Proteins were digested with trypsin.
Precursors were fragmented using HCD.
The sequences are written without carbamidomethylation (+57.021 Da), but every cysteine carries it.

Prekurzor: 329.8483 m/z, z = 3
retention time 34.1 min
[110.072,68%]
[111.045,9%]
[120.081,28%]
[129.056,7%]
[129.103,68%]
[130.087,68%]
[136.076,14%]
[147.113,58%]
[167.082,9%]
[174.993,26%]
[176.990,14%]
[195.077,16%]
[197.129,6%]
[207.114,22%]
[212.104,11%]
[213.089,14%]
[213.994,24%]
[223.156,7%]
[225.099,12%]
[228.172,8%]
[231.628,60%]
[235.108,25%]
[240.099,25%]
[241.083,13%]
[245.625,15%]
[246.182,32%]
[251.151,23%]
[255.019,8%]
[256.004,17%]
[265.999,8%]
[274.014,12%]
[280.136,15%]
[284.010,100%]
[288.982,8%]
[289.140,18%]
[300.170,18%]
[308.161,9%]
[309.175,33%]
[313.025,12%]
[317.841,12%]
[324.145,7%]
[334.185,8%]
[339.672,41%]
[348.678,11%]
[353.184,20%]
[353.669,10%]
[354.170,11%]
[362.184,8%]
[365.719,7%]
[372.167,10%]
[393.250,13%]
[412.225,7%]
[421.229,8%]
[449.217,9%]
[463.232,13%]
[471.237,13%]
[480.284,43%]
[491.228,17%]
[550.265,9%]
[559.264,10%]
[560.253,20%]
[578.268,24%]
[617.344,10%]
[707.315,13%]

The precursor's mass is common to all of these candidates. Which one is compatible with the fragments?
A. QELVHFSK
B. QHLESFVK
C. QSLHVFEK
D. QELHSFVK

The peptide is QELHSFVK (D). Matching b and y ions: 4 for A, 5 for B, 1 for C and 8 for D.

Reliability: 99%
Peak identities: imm(H) at 110.072, imm(F) at 120.081, y1-H2O at 129.103, y1-NH3 at 130.087, y1 at 147.113, y3(2+) at 197.129, int(SF-CO) at 207.114, int(LH-CO) at 223.156, int(HS) at 225.099, y2-H2O at 228.172, int(SF) at 235.108, b2-H2O at 240.099, b2-NH3 at 241.083, b4-H2O(2+) at 245.625, y2 at 246.182, int(LH) at 251.151, b5-H2O(2+) at 289.140, y5-H2O(2+) at 300.170, y5(2+) at 309.175, b3-H2O at 353.184, b3-NH3 at 354.170, y6(2+) at 365.719, int(HSF) at 372.167, y3 at 393.250, y7-H2O(2+) at 421.229, int(HSFV) at 471.237, y4 at 480.284, b4-NH3 at 491.228, y5 at 617.344